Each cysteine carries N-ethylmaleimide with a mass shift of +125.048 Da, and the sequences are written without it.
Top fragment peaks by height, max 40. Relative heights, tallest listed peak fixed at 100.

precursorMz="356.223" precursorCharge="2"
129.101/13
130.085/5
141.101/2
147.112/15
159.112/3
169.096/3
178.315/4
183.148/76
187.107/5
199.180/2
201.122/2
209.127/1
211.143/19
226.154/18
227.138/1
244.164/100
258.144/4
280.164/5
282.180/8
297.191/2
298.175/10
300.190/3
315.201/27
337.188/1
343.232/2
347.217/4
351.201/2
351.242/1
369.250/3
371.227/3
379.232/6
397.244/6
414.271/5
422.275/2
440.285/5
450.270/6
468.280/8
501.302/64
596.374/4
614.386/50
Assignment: PLSVAPK
Posterior probability: 99%
Modifications: none | Chemical formula: C33H58N8O9 | Theoretical neutral mass: 710.4327 Da | Intensity explained: 97% | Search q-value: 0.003 | Observed mass: 710.431 Da
Explained peaks:
ion	m/z
y1-H2O	129.101
y1-NH3	130.085
internal AP-CO	141.101
y1	147.112
internal SV-CO	159.112
internal AP	169.096
a2	183.148
internal SV	187.107
internal LS	201.122
b2	211.143
y2-H2O	226.154
y2-NH3	227.138
y2	244.164
internal SVA	258.144
b3-H2O	280.164
internal LSV-H2O	282.180
y3-H2O	297.191
b3	298.175
internal LSV	300.190
y3	315.201
parent-H2O(2+)	347.217
a4	369.250
internal LSVA	371.227
b4-H2O	379.232
b4	397.244
y4	414.271
a5	440.285
b5-H2O	450.270
b5	468.280
y5	501.302
y6-H2O	596.374
y6	614.386

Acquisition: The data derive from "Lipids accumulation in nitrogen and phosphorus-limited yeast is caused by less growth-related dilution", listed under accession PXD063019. The study covers Yarrowia lipolytica and Rhodotorula toruloides. Conditions of this sample: strain: IFO0880; material: cells; method: label-free data-dependent acquisition, Orbitrap Fusion Lumos. The digest was prepared with trypsin. The peptide ions were fragmented by HCD.